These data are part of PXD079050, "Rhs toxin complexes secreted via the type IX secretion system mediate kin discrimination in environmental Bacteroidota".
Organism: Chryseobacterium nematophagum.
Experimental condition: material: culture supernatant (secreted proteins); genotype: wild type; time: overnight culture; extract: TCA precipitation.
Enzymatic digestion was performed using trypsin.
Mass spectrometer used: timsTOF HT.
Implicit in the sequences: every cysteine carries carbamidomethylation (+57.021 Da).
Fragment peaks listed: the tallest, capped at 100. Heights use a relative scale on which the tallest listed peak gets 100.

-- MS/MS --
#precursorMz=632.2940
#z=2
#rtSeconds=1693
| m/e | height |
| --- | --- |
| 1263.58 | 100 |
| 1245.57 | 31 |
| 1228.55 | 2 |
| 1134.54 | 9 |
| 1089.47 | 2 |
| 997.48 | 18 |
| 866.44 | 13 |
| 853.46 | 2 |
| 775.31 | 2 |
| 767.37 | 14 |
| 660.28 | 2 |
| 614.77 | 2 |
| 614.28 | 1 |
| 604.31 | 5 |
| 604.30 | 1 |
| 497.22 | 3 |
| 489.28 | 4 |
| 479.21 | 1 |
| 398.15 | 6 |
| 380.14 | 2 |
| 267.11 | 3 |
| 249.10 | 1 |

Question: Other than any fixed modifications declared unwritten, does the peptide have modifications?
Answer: No, there is none to report.

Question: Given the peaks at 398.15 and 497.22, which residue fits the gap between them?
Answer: Subtraction gives 99.07, which matches the residue mass of valine (V) (99.07).

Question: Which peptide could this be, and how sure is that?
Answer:
  EHMVYDKADR 99%

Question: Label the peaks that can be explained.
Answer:
ion	m/z
p	1263.58
y8	997.48
y6	767.37
y7	866.44
y9	1134.54
b3	398.15
y5	604.31
y4	489.28
b4	497.22
b2	267.11
b3-H2O	380.14
b9	1089.47
b5	660.28
b6	775.31
b4-H2O	479.21
b2-H2O	249.10

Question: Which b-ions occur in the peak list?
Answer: b2, b3, b4, b5, b6 and b9.

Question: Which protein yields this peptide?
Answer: RHS repeat-associated core domain-containing protein (D1631_08675, A0A3M7TFX6), residues 428 to 437; number of other genes with the same peptide: 9.

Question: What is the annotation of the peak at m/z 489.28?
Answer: Ion y4 is the peak at m/z 489.28: the last 4 residues (KADR), charge 1+.